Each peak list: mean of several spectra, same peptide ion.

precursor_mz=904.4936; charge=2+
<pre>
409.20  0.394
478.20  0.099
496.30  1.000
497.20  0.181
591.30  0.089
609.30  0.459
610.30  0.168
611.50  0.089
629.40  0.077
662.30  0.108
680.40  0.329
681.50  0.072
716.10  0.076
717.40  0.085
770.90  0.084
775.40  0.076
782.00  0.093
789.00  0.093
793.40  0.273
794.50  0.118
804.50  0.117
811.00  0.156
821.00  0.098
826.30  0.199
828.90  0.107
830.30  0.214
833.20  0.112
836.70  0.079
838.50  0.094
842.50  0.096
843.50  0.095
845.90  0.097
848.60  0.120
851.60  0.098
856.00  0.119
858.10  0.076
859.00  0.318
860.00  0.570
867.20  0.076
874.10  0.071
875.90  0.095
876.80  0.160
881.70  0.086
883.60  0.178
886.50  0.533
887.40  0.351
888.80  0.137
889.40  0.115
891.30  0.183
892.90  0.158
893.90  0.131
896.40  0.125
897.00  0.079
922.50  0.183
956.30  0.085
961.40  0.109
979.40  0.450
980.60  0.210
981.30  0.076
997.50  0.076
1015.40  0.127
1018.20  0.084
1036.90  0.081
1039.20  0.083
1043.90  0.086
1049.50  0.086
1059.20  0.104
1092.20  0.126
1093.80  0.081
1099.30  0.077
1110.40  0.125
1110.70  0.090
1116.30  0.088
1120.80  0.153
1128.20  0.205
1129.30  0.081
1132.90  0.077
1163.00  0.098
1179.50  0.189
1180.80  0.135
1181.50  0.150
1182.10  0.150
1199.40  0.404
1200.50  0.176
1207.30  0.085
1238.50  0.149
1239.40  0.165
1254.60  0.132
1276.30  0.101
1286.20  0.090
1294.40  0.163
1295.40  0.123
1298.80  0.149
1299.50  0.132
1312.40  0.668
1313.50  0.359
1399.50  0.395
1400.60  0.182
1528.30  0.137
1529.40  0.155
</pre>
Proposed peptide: DLISSLSLGELALSFSR
Reliability: 99%
Modified residues: none | Explained intensity: 42% | Cleavages seen: 9 of 16 | Stretches of unproven order: D1-L6, F15-R17
Interpreted peaks:
409.20	y3+
496.30	y4+
609.30	y5+
680.40	y6+
793.40	y7+
922.50	y8+
979.40	y9+
1179.50	y11+
629.40	b6+
716.10	b7+
886.50	b9+
1015.40	b10+
1199.40	b12+
1399.50	b14+
478.20	y4-H2O+
591.30	y5-H2O+
662.30	y6-H2O+
775.40	y7-H2O+
997.50	b10-H2O+
1181.50	b12-H2O+
497.20	y4+ isotope
610.30	y5+ isotope
681.50	y6+ isotope
794.50	y7+ isotope
887.40	b9+ isotope
980.60	y9+ isotope
1200.50	b12+ isotope
1400.60	b14+ isotope

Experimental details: The sample was prepared from Rattus norvegicus. Method used for fragmentation: CID. The fragment scans are low resolution (about ±0.5 m/z).